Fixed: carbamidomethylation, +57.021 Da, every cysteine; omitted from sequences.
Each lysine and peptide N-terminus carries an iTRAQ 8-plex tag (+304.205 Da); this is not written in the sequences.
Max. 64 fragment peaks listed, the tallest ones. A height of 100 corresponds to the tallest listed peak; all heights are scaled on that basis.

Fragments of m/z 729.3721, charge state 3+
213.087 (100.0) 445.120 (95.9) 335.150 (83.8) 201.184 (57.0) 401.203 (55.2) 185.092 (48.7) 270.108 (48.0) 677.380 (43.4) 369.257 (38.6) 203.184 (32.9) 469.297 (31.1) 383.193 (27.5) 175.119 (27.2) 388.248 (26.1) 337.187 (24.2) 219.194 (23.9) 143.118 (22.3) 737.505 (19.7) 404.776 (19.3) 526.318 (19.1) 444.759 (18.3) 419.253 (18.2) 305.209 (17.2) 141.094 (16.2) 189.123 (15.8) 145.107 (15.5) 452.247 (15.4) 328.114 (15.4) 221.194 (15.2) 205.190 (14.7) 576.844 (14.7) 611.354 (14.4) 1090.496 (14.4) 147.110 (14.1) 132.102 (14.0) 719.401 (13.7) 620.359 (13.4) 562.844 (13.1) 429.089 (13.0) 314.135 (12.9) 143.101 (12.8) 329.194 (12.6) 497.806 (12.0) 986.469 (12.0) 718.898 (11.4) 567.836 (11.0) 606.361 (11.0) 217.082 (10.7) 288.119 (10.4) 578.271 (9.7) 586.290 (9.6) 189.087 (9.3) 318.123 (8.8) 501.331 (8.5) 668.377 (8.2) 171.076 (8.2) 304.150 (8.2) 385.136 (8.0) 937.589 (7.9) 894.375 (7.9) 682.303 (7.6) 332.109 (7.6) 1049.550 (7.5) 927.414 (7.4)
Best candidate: KAEGGTSNTSEDPDGI
Conf.: high, 99%
Runners-up: none close
Error: -0.7 ppm
Matched intensity: 37%
Measured neutral mass: 2185.094 Da
Peak labels:
213.087 (100.0) [?] 445.120 (95.9) [?] 335.150 (83.8) [?] 201.184 (57.0) [?] 401.203 (55.2) [y4] 185.092 (48.7) [?] 270.108 (48.0) [int(PDG)] 677.380 (43.4) [b8(2+)] 369.257 (38.6) [b1(2+)] 203.184 (32.9) [?] 469.297 (31.1) [b3(2+)] 383.193 (27.5) [y4-H2O] 175.119 (27.2) [?] 388.248 (26.1) [?] 337.187 (24.2) [?] 219.194 (23.9) [?] 143.118 (22.3) [?] 737.505 (19.7) [b1] 404.776 (19.3) [b2(2+)] 526.318 (19.1) [b5(2+)] 444.759 (18.3) [?] 419.253 (18.2) [?] 305.209 (17.2) [intact tag] 141.094 (16.2) [?] 189.123 (15.8) [y2] 145.107 (15.5) [?] 452.247 (15.4) [?] 328.114 (15.4) [int(DPD)] 221.194 (15.2) [?] 205.190 (14.7) [?] 576.844 (14.7) [b6(2+)] 611.354 (14.4) [b7-H2O(2+)] 1090.496 (14.4) [?] 147.110 (14.1) [?] 132.102 (14.0) [y1] 719.401 (13.7) [b9-NH3(2+)] 620.359 (13.4) [b7(2+)] 562.844 (13.1) [?] 429.089 (13.0) [?] 314.135 (12.9) [?] 143.101 (12.8) [?] 329.194 (12.6) [?] 497.806 (12.0) [b4(2+)] 986.469 (12.0) [?] 718.898 (11.4) [b9-H2O(2+)] 567.836 (11.0) [b6-H2O(2+)] 606.361 (11.0) [?] 217.082 (10.7) [?] 288.119 (10.4) [?] 578.271 (9.7) [?] 586.290 (9.6) [?] 189.087 (9.3) [?] 318.123 (8.8) [int(TSE)] 501.331 (8.5) [?] 668.377 (8.2) [b8-H2O(2+)] 171.076 (8.2) [?] 304.150 (8.2) [y3] 385.136 (8.0) [int(DPDG)] 937.589 (7.9) [b3] 894.375 (7.9) [?] 682.303 (7.6) [?] 332.109 (7.6) [int(SED)] 1049.550 (7.5) [?] 927.414 (7.4) [?]

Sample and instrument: Derived from Rattus rattus. The sample was digested using trypsin. The spectra come from LTQ Orbitrap Velos, and fragmentation was by HCD.